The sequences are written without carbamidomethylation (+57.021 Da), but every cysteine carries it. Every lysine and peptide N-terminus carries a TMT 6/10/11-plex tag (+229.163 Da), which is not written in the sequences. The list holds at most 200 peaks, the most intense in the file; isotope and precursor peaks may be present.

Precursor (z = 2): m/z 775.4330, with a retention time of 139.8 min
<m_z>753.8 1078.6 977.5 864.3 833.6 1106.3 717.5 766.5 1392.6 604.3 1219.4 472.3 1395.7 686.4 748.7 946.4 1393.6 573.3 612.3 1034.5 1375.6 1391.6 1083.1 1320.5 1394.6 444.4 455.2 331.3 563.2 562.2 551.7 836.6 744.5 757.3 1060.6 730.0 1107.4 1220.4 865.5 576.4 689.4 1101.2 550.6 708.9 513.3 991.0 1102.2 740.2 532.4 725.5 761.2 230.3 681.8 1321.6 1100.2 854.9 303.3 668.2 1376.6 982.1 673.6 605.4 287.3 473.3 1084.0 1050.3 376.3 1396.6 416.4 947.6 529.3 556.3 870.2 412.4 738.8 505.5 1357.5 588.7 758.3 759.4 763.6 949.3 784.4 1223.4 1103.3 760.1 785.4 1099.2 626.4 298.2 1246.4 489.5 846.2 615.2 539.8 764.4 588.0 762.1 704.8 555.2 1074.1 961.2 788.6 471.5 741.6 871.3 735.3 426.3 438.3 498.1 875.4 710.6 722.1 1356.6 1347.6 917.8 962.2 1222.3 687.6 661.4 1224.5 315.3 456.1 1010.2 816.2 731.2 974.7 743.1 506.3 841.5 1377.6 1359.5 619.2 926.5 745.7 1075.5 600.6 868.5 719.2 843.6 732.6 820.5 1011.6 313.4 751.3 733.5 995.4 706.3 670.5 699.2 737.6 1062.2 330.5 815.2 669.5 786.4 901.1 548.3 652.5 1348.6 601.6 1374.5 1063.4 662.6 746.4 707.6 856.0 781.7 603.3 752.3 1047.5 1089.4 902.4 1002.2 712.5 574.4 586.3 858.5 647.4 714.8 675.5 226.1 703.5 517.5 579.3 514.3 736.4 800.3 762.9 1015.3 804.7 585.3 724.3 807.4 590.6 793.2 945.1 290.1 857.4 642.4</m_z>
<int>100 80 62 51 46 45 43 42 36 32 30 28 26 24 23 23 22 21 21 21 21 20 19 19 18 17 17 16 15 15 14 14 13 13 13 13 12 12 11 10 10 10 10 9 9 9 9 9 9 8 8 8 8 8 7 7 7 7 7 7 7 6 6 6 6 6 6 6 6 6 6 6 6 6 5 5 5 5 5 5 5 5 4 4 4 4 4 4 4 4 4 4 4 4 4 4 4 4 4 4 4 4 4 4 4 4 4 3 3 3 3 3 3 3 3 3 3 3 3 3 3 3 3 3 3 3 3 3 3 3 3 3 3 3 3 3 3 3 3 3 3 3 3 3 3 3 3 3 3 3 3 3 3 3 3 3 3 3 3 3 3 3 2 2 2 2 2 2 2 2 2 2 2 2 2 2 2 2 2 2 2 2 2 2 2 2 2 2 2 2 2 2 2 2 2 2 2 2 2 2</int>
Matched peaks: 472.3 y4, 573.3 y5, 686.4 y6, 833.6 y7, 946.4 y8, 1106.3 y9, 1219.4 y10, 331.3 b1, 444.4 b2, 604.3 b3, 717.5 b4, 864.3 b5, 977.5 b6, 1078.6 b7, 1375.6 b10, 455.2 y4-NH3, 426.3 b2-H2O, 586.3 b3-H2O, 1060.6 b7-H2O, 416.4 a2, 576.4 a3, 689.4 a4, 766.5 p-H2O++, 456.1 y4-NH3 isotope, 473.3 y4 isotope, 574.4 y5 isotope, 605.4 b3 isotope, 687.6 y6 isotope, 865.5 b5 isotope, 1107.4 y9 isotope, 1220.4 y10 isotope, 1376.6 b10 isotope
What it could be:
* TLCLFLTPAER, almost certain
Molecular formula: C67[13C]4H117N16[15N]O19S; Theoretical neutral mass: 1548.8537 Da; Precursor mass error: -1.4 ppm; Explained intensity: 41%; Bonds covered: 8 of 10; Protein match: Guanine nucleotide exchange factor C9orf72 (C9orf72, Q96LT7); Protein positions: 250-260; Species: Homo sapiens; Neutral mass: 1548.851 Da; Order taken from the database: P8-E10

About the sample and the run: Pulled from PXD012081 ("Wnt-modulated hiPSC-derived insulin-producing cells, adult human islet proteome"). The sample was taken from Homo sapiens. Sample conditions: run type: fraction series; material: hiPSC-derived pancreatic endocrine cells and adult pancreatic islets (mixed in TMT pool); extract: basic pH reversed-phase peptide fraction. The enzyme used for digestion was trypsin. The peptide ions were fragmented by CID; the mass spectrometer was Orbitrap Fusion. Low-resolution MS/MS; allow 0.5 m/z on fragment masses.